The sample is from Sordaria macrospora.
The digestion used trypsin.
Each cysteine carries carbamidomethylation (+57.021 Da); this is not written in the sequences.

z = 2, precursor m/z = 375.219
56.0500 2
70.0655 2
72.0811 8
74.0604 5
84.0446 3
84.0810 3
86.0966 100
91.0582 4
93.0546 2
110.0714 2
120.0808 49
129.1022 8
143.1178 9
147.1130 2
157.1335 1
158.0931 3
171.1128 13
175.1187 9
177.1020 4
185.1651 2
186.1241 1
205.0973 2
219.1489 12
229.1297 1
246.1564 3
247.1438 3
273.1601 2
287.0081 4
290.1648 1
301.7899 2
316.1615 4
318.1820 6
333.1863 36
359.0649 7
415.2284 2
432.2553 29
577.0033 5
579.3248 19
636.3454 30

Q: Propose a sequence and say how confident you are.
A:
1) LGFVSAR (confidence 99%)

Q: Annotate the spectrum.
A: Imm-V 72.0811; Imm-L/I 86.0966; Imm-F 120.0808; a2 143.1178; y1-NH3 158.0931; b2 171.1128; y1 175.1187; int GF-CO 177.1020; int GF 205.0973; int FV-CO 219.1489; y2-NH3 229.1297; y2 246.1564; int FV 247.1438; y5++ 290.1648; y3-NH3 316.1615; b3 318.1820; y3 333.1863; y4-NH3 415.2284; y4 432.2553; y5 579.3248; y6 636.3454

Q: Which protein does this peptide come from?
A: Threonine dehydratase (SMACR_07383, A0A8S8ZL54), residues 430 to 436.

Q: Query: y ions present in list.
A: y1, y2, y3, y4, y5 and y6.